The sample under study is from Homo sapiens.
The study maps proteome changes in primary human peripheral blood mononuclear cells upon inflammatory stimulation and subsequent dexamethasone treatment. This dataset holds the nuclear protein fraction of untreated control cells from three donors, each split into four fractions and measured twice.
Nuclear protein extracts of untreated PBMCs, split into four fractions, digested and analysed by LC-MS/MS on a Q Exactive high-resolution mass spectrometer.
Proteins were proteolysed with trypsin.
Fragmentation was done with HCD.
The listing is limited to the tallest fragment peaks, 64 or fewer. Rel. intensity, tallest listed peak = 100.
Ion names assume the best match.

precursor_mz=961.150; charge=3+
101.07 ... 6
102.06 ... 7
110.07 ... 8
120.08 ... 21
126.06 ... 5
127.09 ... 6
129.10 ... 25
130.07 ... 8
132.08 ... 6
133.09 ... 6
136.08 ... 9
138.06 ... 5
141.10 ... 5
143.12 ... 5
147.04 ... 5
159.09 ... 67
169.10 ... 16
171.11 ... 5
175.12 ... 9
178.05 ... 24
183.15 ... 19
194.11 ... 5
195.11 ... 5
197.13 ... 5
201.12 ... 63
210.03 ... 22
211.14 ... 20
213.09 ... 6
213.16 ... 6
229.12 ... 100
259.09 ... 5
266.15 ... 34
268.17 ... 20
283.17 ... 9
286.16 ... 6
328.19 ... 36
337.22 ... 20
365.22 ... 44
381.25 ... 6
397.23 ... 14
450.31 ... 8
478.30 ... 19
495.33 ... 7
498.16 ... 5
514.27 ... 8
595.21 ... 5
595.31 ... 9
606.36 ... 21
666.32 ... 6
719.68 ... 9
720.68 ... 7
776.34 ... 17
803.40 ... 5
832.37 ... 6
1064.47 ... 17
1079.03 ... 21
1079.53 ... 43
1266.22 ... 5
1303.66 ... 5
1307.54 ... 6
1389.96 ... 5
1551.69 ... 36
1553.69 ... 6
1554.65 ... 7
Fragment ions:
b(2): 229.12
immonium W: 159.09
a(2): 201.12
internal PPAV: 365.22
y(18)²⁺ isotope: 1079.53
b(3): 328.19
y(12): 1551.69
internal PPA: 266.15
immonium F: 120.08
internal PPAVLQ: 606.36
y(18)²⁺: 1079.03
internal PL: 211.14
internal PAV: 268.17
internal PL-CO: 183.15
internal PPAVL: 478.30
y(8): 1064.47
y(12)²⁺: 776.34
internal PA: 169.10
y(1): 175.12
y(4): 595.31
immonium H: 110.07
b(4): 514.27
immonium Q: 101.07
internal PAVL: 381.25
y(10): 1307.54
internal LV: 213.16
internal VW: 286.16
y(6): 803.40
internal AV-CO: 143.12
internal PP: 195.11
internal PA-CO: 141.10
internal AV: 171.11
Peptide: DLVWPLPPAVLQPFQDTC[+57.0215]HALFC[+57.0215]R with an M+1 precursor (prob. 0.90)
PTMs: carbamidomethylation on C18 and carbamidomethylation on C23; Elemental formula: C133H198N34O34S2; Calculated monoisotopic mass: 2879.4251 Da; Matched intensity: 72%; Backbone bonds with an ion: 10 of 23; Protein's organism: Homo sapiens